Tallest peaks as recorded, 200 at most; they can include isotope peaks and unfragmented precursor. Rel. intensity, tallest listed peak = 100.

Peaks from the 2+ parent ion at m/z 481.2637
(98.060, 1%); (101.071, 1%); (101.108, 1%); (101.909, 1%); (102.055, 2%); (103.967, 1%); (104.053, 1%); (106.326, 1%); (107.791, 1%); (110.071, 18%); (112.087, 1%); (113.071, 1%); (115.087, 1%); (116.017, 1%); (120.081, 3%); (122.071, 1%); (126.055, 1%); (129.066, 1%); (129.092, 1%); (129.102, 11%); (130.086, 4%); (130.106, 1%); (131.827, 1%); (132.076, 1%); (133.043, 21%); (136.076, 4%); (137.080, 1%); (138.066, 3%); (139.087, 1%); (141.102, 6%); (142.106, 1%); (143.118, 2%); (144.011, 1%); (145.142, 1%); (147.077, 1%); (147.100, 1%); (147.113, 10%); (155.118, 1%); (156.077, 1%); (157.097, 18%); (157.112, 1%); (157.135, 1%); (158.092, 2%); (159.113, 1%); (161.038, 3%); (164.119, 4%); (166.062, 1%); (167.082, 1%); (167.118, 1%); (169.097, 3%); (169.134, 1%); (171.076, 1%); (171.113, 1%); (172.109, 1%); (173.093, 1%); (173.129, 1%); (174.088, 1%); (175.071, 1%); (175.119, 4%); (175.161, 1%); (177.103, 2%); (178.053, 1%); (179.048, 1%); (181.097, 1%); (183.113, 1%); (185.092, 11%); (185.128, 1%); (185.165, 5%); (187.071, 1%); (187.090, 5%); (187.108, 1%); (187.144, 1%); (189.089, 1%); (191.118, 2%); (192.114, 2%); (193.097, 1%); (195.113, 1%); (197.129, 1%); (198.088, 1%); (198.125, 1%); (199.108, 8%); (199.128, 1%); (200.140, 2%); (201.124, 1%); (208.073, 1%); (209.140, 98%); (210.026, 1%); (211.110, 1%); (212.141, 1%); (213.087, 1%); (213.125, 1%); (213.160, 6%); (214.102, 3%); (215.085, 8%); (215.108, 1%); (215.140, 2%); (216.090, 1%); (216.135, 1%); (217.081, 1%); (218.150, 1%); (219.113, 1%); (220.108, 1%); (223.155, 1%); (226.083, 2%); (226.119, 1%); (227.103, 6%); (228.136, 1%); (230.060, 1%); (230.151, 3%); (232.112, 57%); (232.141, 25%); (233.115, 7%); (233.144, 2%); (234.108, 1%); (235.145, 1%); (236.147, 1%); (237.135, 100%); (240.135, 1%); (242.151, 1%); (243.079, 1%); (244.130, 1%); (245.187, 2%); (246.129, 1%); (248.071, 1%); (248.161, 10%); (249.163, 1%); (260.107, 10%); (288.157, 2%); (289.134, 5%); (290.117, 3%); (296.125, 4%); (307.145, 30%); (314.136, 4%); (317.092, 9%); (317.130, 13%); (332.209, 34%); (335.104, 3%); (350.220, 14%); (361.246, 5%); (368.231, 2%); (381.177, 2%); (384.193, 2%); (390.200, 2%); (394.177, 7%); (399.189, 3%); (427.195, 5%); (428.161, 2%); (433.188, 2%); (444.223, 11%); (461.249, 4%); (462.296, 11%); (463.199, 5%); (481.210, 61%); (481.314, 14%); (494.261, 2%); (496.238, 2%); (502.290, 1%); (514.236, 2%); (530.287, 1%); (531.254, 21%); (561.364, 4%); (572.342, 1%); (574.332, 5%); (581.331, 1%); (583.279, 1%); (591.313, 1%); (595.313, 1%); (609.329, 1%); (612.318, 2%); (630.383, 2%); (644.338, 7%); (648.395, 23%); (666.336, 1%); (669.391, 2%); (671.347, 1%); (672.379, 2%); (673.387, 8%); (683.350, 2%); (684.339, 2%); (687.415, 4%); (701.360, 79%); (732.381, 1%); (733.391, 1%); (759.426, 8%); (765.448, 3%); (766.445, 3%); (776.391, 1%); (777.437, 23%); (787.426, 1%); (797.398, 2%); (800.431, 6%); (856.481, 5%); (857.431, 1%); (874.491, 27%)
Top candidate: SPESVTLTK (confident)
PTMs: none | Calculated mass: 960.5128 Da | Precursor mass error: +0.1 ppm | Bonds covered: 8 of 8 | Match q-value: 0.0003 | Organism: Mus musculus
What each peak is:
y8+	874.491
y6+	648.395
y7+	777.437
a2+	157.097
y4+	462.296
y1-H2O+	129.102
b2+	185.092
y1+	147.113
y2+	248.161
y7-H2O+	759.426
y3+	361.246
y8-H2O+	856.481
b3+	314.136
y1-NH3+	130.086
b3-H2O+	296.125
y5+	561.364
y2-H2O+	230.151
imm E	102.055
y6-H2O+	630.383
b2-H2O+	167.082
b6-H2O+	583.279
y2+ 13C	249.163
y1-H2O+ 13C	130.106
imm K	101.108

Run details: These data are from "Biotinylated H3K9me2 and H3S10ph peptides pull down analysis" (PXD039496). The sample was prepared from Mus musculus. Conditions of this sample: strain: EGFP-SSC cell line; material: spermatogonial stem cell lysate; treatment: H3S10ph peptide bait; time: 48 h differentiation co-culture; extract: biotin-streptavidin peptide pull-down, on-bead digest. Digestion: trypsin. Which instrument? Orbitrap Fusion Lumos. Multiply charged fragments may be listed at their singly charged m/z, since the data were charge-deconvoluted.